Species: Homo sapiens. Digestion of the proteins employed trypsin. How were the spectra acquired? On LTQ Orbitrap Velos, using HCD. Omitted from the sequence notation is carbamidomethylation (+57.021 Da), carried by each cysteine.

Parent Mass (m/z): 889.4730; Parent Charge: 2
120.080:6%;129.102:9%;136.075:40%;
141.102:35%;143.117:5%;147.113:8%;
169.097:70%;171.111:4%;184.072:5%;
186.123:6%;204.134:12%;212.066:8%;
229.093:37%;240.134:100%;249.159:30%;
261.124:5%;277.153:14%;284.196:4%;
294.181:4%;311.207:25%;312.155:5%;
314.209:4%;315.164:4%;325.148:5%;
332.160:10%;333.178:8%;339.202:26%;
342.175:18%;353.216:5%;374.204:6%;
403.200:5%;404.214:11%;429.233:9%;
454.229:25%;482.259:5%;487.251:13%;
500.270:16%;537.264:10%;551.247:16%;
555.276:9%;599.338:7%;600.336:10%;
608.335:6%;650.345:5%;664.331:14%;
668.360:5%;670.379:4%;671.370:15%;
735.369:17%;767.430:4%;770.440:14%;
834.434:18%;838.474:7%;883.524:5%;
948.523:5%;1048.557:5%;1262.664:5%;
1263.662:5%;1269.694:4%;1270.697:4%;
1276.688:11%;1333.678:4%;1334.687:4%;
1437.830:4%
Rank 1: LYPAAVDTIVAIM(ox)AEGK
Match confidence: firm
PTMs: oxidation on M13 | Formula: C80H132N18O25S | Calculated monoisotopic mass: 1776.9332 Da | Matched intensity: 60% | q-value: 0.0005 | Protein match: Malignant T-cell-amplified sequence 1 (MCTS1, Q9ULC4) | Location: 123-139 | Neutral mass: 1776.931 Da
Peak annotations:
  129.102 y1-H2O
  136.075 immonium Y
  147.113 y1
  186.123 y2-H2O
  204.134 y2
  240.134 int. PAA
  249.159 a2
  277.153 b2
  284.196 int. IVA
  314.209 int. TIV
  315.164 y3-H2O
  332.160 int. YPA
  333.178 y3
  339.202 int. PAAV
  374.204 b3
  403.200 int. AIM(ox)A
  404.214 y4
  429.233 int. VDTI
  454.229 int. PAAVD
  487.251 y5-CH4SO
  551.247 y5
  555.276 int. PAAVDT
  600.336 y6-CH4SO
  664.331 y6
  671.370 y7-CH4SO
  735.369 y7
  770.440 y8-CH4SO
  834.434 y8
  883.524 y9-CH4SO
  1048.557 y10
  1262.664 y12
  1263.662 y12 M+1
  1269.694 y13-CH4SO
  1270.697 y13-CH4SO M+1
  1333.678 y13
  1334.687 y13 M+1